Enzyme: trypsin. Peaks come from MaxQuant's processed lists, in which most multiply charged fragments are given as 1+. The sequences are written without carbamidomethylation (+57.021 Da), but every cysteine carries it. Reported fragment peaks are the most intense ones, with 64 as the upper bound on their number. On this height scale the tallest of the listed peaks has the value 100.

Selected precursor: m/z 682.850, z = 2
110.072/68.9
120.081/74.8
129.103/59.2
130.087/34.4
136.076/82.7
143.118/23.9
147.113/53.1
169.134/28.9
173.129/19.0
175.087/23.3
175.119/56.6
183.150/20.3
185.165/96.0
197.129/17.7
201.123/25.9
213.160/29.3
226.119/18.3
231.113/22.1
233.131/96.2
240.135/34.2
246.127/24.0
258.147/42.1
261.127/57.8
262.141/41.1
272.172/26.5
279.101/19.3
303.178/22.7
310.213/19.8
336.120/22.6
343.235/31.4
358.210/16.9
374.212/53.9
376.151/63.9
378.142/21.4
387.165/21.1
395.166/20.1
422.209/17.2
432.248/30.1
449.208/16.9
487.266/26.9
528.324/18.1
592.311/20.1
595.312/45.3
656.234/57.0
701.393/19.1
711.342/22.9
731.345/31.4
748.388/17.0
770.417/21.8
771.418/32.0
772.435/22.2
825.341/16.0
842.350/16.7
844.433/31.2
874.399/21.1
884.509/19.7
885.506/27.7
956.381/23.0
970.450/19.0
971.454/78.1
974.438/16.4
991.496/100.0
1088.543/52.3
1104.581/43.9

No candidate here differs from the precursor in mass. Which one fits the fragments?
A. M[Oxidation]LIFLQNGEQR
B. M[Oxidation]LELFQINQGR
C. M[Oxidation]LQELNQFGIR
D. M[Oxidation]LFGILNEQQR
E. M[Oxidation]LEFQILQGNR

M[Oxidation]LIFLQNGEQR (A).

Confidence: secure
Fragment assignments: 120.081 immonium F, 175.119 y1, 197.129 b2-CH4SO, 233.131 a2, 261.127 b2, 303.178 y2, 310.213 b3-CH4SO, 374.212 b3, 731.345 y6, 844.433 y7, 991.496 y8, 1104.581 y9